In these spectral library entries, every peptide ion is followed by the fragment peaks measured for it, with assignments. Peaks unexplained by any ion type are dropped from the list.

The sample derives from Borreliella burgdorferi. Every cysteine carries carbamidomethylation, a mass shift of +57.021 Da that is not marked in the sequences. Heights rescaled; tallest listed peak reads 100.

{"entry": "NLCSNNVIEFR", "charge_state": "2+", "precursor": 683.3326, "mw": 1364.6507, "mz": [133.043,175.119,200.140,215.140,228.135,243.134,322.188,388.166,451.231,564.315,663.383,760.398,777.426,891.469,978.501,1121.508,1138.531], "intensity": [18,13,66,7,15,6,24,10,21,29,15,6,16,20,61,10,100], "ion": ["imm C(cam)","y1","a2","internal IE-CO","b2","internal IE","y2","b3","y3","y4","y5","y6-NH3","y6","y7","y8","y9-NH3","y9"]}
Match confidence: very high, 99%

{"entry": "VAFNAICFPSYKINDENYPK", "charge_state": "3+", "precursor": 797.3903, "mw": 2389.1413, "mz": [120.081,129.103,136.076,143.118,147.113,171.113,186.088,244.166,262.119,299.172,333.157,404.194,407.230,734.362,734.863,807.895,879.388,887.911,992.470,1120.562,1467.711], "intensity": [95,81,22,31,20,32,20,100,33,16,40,18,14,27,27,14,20,14,24,15,55], "ion": ["imm F","y1-H2O","imm Y","a2","y1","b2","internal NA","y2","internal FN","internal NAI","internal AFN","internal AFNA","y3","y12^2","y12^2 13C","y13^2","y7","y14^2","y8","y9","y12"]}
Match confidence: very high, 99%

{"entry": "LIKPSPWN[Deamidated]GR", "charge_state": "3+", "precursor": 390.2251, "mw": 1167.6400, "mz": [84.082,86.098,112.088,157.099,158.093,159.093,175.121,185.094,199.183,215.116,226.157,227.178,232.143,256.147,284.143,295.181,313.190,315.654,330.142,347.171,533.252,539.357,630.308,717.337,814.389], "intensity": [50,100,2,10,9,27,17,11,40,6,10,5,100,7,8,2,5,2,13,54,24,3,10,7,24], "ion": ["imm K-NH3","imm L/I","imm R-NH3","internal PS-CO","y1-NH3","imm W","y1","internal PS","a2","y2-NH3","internal KP","b2","y2","internal PW-CO","internal PW","internal KPS-H2O","internal KPS","y5^2","y3-NH3","y3","y4","b5","y5","y6","y7"]}
Match confidence: very high, 99%

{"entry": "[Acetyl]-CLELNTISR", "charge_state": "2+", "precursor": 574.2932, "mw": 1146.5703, "mz": [86.097,102.055,158.093,175.119,298.115,427.158,445.169,473.271,558.253,815.401,945.530], "intensity": [18,3,4,9,3,5,17,4,100,8,4], "ion": ["imm L/I","imm E","y1-NH3","y1","b2-H2O","b3-H2O","b3","y8^2","b4","y7-NH3","y8"]}
Match confidence: high, 95%

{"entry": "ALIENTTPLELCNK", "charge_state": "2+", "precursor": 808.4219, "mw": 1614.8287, "mz": [102.055,129.102,133.043,147.113,157.134,185.129,215.139,243.134,261.156,298.213,340.188,357.178,421.188,453.272,534.272,613.300,663.314,856.427,873.451,974.499,1075.547,1171.578,1172.566,1189.589,1300.621,1301.609,1318.632,1431.716], "intensity": [8,10,6,5,19,34,8,12,7,12,10,5,25,6,22,5,15,7,100,31,18,5,10,29,9,11,24,7], "ion": ["imm E","y1-H2O","imm C(cam)","y1","a2","b2","internal IE-CO","internal IE","y2","b3","internal PLE","internal IEN","y3","internal PLEL","y4","internal PLELC","y5","y7-NH3","y7","y8","y9","y10-H2O","y10-NH3","y10","y11-H2O","y11-NH3","y11","y12"]}
Match confidence: very high, 99%